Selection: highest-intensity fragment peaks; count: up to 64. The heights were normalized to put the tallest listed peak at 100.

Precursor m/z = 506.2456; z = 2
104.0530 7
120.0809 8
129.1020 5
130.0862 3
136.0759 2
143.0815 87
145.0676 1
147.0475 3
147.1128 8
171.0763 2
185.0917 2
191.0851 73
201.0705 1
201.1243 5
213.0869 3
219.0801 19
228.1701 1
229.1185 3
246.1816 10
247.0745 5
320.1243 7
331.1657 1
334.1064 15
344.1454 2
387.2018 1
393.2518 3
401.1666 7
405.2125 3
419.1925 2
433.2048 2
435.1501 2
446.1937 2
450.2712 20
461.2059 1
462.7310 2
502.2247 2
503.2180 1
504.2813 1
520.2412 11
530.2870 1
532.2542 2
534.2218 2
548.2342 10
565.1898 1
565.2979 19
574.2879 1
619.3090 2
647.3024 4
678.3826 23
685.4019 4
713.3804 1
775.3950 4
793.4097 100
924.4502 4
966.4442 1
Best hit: SMDLDGFVK
Confidence: near certain, 99%
Not ruled out: nothing close
Share of listed intensity explained: 69% | Bond coverage: 8 of 8 | Protein: Dihydrolipoyl dehydrogenase (Celly_3023, F0RCV8) | Protein positions: 411-419 | Neutral mass: 1010.477 Da | Order not fixed by the main ion series: none
Annotated peaks: [(147.1128, "y1 +K"), (246.1816, "y2 +V"), (393.2518, "y3 +F"), (450.2712, "y4 +G"), (565.2979, "y5 +D"), (678.3826, "y6 +L"), (793.4097, "y7 +D"), (924.4502, "y8 +M"), (462.7310, "y8++"), (219.0801, "b2 +SM"), (334.1064, "b3 +D"), (129.1020, "y1-H2O"), (130.0862, "y1-NH3"), (228.1701, "y2-H2O"), (775.3950, "y7-H2O"), (201.0705, "b2-H2O"), (191.0851, "a2"), (201.1243, "internal DL-CO"), (229.1185, "internal DL"), (247.0745, "internal MD"), (320.1243, "internal DGF"), (344.1454, "internal DLD"), (401.1666, "internal DLDG"), (419.1925, "internal DGFV"), (104.0530, "imm. M"), (120.0809, "imm. F")]

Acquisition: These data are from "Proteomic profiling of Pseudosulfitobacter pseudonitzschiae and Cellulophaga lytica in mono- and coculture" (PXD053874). The study's record names Cellulophaga lytica and Pseudosulfitobacter pseudonitzschiae. Conditions of this sample: material: cells from agar colonies; medium: RMAR agar (1.2% agar). Enzyme: trypsin. Data were collected with HCD fragmentation on Orbitrap Exploris 480.